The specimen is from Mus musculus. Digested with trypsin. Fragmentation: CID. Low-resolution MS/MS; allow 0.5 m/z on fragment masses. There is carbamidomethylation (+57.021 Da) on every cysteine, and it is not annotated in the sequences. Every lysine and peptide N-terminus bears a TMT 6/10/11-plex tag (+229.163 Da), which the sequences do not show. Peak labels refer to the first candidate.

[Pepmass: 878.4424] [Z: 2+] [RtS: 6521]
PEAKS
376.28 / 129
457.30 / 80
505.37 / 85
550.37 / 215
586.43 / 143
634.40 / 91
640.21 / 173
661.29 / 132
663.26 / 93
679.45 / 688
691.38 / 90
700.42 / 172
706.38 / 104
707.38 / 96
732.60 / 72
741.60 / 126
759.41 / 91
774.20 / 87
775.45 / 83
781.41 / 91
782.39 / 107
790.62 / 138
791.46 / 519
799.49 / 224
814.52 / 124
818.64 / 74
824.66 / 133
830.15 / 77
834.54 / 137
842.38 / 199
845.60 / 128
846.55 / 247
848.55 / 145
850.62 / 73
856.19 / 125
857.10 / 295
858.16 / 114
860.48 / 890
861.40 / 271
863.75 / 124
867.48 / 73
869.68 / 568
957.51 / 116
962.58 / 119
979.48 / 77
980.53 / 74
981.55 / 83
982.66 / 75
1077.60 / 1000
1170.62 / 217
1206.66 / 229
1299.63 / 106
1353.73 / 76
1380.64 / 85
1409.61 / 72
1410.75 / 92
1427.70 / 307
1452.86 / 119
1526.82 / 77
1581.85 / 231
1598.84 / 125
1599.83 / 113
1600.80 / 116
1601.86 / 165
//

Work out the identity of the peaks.
457.30 = b2+; 550.37 = y4+; 586.43 = b3+; 679.45 = y5+; 700.42 = b4+; 799.49 = b5+; 869.68 = precursor-H2O++; 957.51 = y7+; 962.58 = b6+; 1077.60 = b7+; 1170.62 = y9+; 1206.66 = b8+; 1299.63 = y10+; 1353.73 = b9+; 1409.61 = y11-H2O+; 1427.70 = y11+; 1452.86 = b10+; 1581.85 = b11+

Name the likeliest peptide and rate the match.
1. VQENVYDEFVER - 0.99

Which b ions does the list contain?
b2, b3, b4, b5, b6, b7, b8, b9, b10 and b11.

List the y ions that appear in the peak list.
y4, y5, y7, y9, y10 and y11.